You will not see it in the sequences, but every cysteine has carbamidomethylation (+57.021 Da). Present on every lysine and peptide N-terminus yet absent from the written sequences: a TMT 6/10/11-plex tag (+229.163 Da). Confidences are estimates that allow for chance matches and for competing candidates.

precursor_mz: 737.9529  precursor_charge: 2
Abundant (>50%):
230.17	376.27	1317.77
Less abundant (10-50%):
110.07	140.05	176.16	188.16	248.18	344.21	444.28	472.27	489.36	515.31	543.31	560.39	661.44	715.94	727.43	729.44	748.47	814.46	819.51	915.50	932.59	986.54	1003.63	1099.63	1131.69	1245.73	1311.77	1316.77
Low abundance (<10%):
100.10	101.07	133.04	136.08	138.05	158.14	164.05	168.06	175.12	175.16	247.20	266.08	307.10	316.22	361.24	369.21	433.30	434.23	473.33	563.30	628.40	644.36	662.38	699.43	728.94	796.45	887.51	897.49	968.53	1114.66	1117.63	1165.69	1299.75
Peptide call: NQALASTAIK
Confidence: 0.99
Close rivals: none
Mods: only the fixed ones; Molecular formula: C59[13C]8H117N15[15N]2O19; Error: -0.6 ppm; Bonds covered: 9 of 9; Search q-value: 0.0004; Species: Nematostella vectensis
Peak assignments:
376.27: y1
489.36: y2
560.39: y3
661.44: y4
748.47: y5
819.51: y6
932.59: y7
1003.63: y8
1131.69: y9
344.21: b1
472.27: b2
543.31: b3
727.43: b5
814.46: b6
915.50: b7
986.54: b8
1099.63: b9
1114.66: y9-NH3
796.45: b6-H2O
897.49: b7-H2O
968.53: b8-H2O
316.22: a1
444.28: a2
515.31: a3
699.43: a5
887.51: a7
728.94: prec-H2O^2+
729.44: prec-NH3^2+
101.07: Q immonium
230.17: whole tag

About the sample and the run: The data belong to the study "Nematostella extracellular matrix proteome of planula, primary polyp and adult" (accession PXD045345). The sample analysed here came from Nematostella vectensis. Recorded for this sample: material: decellularized mesoglea (extracellular matrix). Proteolysis: trypsin. The data come from Q Exactive.